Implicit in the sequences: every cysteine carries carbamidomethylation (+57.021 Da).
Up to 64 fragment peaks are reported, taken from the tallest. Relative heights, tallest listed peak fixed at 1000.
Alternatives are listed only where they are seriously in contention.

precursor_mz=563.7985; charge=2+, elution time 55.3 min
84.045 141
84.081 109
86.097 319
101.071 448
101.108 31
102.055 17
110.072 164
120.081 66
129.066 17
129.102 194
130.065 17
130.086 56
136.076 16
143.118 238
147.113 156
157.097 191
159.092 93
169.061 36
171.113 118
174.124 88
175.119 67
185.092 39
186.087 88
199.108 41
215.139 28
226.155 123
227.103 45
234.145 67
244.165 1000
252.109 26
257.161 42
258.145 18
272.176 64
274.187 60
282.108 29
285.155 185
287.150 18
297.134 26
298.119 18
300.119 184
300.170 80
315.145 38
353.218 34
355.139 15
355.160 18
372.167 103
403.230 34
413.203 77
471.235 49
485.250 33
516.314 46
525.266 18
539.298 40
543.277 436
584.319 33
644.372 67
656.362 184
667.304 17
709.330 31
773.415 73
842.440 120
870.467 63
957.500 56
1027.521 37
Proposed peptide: VGQWLPSDPK
Probability: 0.99
Calculated mass: 1125.5819 Da | Error: +0.5 ppm | Share of listed intensity explained: 74% | Cleavages seen: 7 of 9 | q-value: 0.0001 | Stretches of unproven order: P6-D8
Annotated peaks: 147.113 is y1; 244.165 is y2; 543.277 is y5; 656.362 is y6; 842.440 is y7; 1027.521 is y9; 157.097 is b2; 285.155 is b3; 471.235 is b4; 584.319 is b5; 130.086 is y1-NH3; 226.155 is y2-H2O; 525.266 is y5-H2O; 129.102 is a2; 257.161 is a3; 185.092 is internal PS; 186.087 is internal GQ; 272.176 is internal WL-CO; 282.108 is internal PSD-H2O; 287.150 is internal QW-CO; 300.119 is internal PSD; 300.170 is internal WL; 315.145 is internal QW; 372.167 is internal GQW; 413.203 is internal LPSD; 485.250 is internal GQWL; 84.045 is Q-NH3 immonium; 84.081 is K-NH3 immonium; 86.097 is L/I immonium; 101.071 is Q immonium; 101.108 is K immonium; 159.092 is W immonium

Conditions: The proteins underwent trypsin digestion. Mass spectrometer used: Q Exactive.